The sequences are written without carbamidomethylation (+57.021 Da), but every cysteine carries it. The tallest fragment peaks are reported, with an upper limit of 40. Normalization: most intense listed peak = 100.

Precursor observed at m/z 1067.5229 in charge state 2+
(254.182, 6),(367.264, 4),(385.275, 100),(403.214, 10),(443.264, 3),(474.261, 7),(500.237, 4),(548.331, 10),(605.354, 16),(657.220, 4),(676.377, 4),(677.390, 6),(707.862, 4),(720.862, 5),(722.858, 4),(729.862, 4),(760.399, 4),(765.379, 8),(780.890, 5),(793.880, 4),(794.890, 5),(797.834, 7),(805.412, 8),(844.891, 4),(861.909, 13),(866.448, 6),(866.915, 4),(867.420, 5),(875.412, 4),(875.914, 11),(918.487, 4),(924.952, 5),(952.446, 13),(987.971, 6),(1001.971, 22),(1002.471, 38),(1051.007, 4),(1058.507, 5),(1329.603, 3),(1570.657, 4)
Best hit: DSLSPEAVRCTIEAGYPGVL (99%)
Formula: C92H148N24O32S; Theoretical neutral mass: 2133.0412 Da; Explained intensity: 37%; Backbone bonds with an ion: 10 of 19; Protein match: Retinaldehyde-binding protein 1 (RLBP1, P12271); Protein positions: 129-148; Organism: Homo sapiens
Interpreted peaks: y7 at 676.377, y8 at 805.412, y9 at 918.487, y16++ at 866.448, b5 at 500.237, b12 at 1329.603, b13++ at 729.862, b14++ at 765.379, b15++ at 793.880, b16++ at 875.412, b18++ at 952.446, b19++ at 1001.971, b13-H2O++ at 720.862, b16-NH3++ at 866.915, precursor-H2O++ at 1058.507, b16-NH3++ isotope at 867.420, b19++ isotope at 1002.471

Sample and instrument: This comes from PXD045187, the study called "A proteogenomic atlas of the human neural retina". The sample was obtained from Homo sapiens. The sample: material: neural retina; clinical group: healthy (no visual impairment). Proteins were subjected to digestion with chymotrypsin. The mass spectrometer used for acquisition was timsTOF Pro 2.